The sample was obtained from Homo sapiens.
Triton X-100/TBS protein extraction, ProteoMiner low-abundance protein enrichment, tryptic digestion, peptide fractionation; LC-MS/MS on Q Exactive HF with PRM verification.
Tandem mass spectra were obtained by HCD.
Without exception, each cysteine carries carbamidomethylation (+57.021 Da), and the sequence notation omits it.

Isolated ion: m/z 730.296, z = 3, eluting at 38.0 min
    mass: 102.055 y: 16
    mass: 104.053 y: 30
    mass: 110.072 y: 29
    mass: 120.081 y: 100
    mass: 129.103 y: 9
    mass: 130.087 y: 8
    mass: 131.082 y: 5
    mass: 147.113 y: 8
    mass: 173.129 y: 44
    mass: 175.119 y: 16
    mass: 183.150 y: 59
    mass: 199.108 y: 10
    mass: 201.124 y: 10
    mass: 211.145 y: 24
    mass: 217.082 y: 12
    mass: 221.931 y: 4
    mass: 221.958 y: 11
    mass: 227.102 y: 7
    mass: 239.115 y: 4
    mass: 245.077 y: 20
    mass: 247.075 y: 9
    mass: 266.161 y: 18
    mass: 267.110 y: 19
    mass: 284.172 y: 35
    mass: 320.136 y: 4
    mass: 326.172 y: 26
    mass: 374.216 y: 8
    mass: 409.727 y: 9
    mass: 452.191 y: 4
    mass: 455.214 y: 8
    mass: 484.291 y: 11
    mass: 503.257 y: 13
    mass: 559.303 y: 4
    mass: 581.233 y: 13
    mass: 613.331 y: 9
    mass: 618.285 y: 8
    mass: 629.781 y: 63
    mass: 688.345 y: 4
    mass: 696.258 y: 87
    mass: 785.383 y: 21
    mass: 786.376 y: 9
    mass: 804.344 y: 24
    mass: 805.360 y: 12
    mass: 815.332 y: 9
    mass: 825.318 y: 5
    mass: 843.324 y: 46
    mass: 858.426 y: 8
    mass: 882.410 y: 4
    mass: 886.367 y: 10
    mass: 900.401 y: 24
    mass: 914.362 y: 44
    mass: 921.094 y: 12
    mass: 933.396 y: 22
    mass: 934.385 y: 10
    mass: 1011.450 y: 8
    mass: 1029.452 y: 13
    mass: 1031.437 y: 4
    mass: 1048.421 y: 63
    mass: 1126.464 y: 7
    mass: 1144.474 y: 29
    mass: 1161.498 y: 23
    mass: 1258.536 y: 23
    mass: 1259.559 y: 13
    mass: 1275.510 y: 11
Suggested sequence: HEAGGEDFAMDEDGDESIHK
Conf.: 99%
Modifications: none
Theoretical neutral mass: 2187.8651 Da
Explained intensity: 59%
Backbone bonds with an ion: 14 of 19
Species: Homo sapiens
Neutral mass: 2187.866 Da
Stretches of unproven order: H1-E2, A3-G5, G14-D15, S17-I18
Fragment ions: 102.055 immonium E; 104.053 immonium M; 110.072 immonium H; 120.081 immonium F; 129.103 y1-H2O+; 130.087 y1-NH3+; 147.113 y1+; 173.129 internal SI-CO; 201.124 internal SI; 217.082 internal ES; 239.115 a2+; 245.077 internal ED; 247.075 internal MD; 266.161 y2-H2O+; 267.110 b2+; 284.172 y2+; 320.136 b3-H2O+; 452.191 b5+; 484.291 y4+; 581.233 b6+; 613.331 y5+; 696.258 b7+; 785.383 y7+; 815.332 a8+; 825.318 b8-H2O+; 843.324 b8+; 882.410 y8-H2O+; 886.367 a9+; 900.401 y8+; 914.362 b9+; 1011.450 y9-H2O+; 1029.452 y9+; 1126.464 y10-H2O+; 1144.474 y10+; 1275.510 y11+